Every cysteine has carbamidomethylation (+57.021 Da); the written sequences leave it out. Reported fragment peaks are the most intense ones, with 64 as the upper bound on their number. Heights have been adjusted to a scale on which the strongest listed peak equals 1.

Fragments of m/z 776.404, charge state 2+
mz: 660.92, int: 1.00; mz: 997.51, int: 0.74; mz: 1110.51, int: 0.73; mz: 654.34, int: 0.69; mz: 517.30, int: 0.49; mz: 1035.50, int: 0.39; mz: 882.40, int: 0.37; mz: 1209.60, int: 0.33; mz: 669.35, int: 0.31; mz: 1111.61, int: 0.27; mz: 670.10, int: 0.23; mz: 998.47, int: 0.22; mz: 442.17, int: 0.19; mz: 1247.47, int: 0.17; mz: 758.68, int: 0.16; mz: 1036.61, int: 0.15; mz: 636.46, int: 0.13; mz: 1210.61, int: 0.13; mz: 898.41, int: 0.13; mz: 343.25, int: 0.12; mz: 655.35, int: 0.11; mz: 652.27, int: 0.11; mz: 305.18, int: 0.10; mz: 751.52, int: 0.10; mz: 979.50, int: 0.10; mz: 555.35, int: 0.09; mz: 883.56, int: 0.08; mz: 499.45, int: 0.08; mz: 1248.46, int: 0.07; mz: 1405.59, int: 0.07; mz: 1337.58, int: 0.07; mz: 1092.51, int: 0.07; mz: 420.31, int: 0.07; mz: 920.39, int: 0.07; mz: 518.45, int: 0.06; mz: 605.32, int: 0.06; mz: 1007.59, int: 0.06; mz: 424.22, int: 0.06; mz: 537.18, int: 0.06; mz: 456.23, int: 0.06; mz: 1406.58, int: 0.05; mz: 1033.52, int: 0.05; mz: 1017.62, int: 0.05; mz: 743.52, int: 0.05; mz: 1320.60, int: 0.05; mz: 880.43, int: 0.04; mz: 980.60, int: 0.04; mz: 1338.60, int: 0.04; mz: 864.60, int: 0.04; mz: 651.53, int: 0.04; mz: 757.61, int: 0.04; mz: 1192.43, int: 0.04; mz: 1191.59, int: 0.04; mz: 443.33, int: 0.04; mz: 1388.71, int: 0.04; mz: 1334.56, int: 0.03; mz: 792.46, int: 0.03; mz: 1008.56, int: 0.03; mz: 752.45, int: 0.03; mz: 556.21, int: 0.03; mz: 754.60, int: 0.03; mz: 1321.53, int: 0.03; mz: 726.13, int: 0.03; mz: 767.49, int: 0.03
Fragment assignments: 305.18 (y3); 420.31 (y4); 517.30 (y5); 654.34 (y6); 882.40 (y8); 997.51 (y9); 1110.51 (y10); 1209.60 (y11); 605.32 (y11(2+)); 1337.58 (y12); 669.35 (y12(2+)); 343.25 (b3); 442.17 (b4); 555.35 (b5); 898.41 (b8); 1035.50 (b9); 1247.47 (b11); 1334.56 (b12); 1405.59 (b13); 979.50 (y9-H2O); 1092.51 (y10-H2O); 1191.59 (y11-H2O); 1320.60 (y12-NH3); 424.22 (b4-H2O); 652.27 (b6-H2O); 880.43 (b8-H2O); 1017.62 (b9-H2O); 1388.71 (b13-NH3); 1007.59 (a9); 767.49 (precursor-H2O(2+)); 443.33 (b4 isotope); 518.45 (y5 isotope); 556.21 (b5 isotope); 655.35 (y6 isotope); 883.56 (y8 isotope); 980.60 (y9-H2O isotope); 998.47 (y9 isotope); 1036.61 (b9 isotope); 1111.61 (y10 isotope); 1210.61 (y11 isotope); 1248.46 (b11 isotope); 1321.53 (y12-NH3 isotope); 1338.60 (y12 isotope); 1406.58 (b13 isotope)
Proposed peptide: TLQVIDLDHPDSAK (99%)
Modifications: none; Explained intensity: 76%; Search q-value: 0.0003; Source protein: HECT-type E3 ubiquitin transferase (OsJ_35924, B9GCX0); Protein positions: 2181-2194; Stretches of unproven order: T1-L2, L7-D8

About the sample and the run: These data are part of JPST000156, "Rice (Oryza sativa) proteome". In terms of species, the sample is from Oryza sativa. Tryptic digests of cultured rice cell proteins, optionally fractionated by SCX or IEF; nanoLC-MS/MS on an LTQ Orbitrap hybrid ion trap-orbitrap. Sample conditions: material: undifferentiated cultured cells; extract: tryptic digest. Cleaved with trypsin. Source instrument: LTQ Orbitrap. Expect fragment mass errors of up to 0.5 m/z.